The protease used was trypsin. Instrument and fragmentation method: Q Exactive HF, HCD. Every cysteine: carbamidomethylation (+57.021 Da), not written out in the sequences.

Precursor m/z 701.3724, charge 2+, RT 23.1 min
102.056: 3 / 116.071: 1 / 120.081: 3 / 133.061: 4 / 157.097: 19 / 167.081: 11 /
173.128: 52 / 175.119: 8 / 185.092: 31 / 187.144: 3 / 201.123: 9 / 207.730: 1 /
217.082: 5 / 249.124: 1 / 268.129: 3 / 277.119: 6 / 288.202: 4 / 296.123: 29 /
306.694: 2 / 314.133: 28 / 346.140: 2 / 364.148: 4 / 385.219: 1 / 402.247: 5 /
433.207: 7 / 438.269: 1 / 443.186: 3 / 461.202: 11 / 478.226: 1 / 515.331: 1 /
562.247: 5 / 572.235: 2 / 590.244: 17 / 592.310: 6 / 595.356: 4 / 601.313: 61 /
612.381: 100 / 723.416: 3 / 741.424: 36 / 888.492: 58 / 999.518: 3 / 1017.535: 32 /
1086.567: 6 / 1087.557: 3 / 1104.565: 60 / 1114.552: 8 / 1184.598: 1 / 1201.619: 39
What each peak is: y1 +R (175.12), y2 +L (288.20), y3 +N (402.25), y4 +I (515.33), y5 +P (612.38), y6 +E (741.42), y7 +F (888.49), y8 +E (1017.54), y9 +S (1104.57), y10 +P (1201.62), y10^2 (601.31), b2 +SL (201.12), y3-NH3 (385.22), y5-NH3 (595.36), y6-H2O (723.42), y8-H2O (999.52), y10-NH3 (1184.60), y10-H2O^2 (592.31), a2 (173.13), internal-PS-CO (157.10), internal-PS-H2O (167.08), internal-PS (185.09), internal-SE (217.08), internal-EF-CO (249.12), internal-EF (277.12), internal-PSE-H2O (296.12), internal-PSE (314.13), internal-SEF-H2O (346.14), internal-SEF (364.15), internal-PINL (438.27), internal-PSEF (461.20), internal-PSEFE (590.24), imm(E) (102.06), imm(F) (120.08)
Putative peptide: SLPSEFEPINLR, probability 99%
Mods: none; Error: +0.2 ppm; Share of listed intensity explained: 93%; Bonds covered: 10 of 11; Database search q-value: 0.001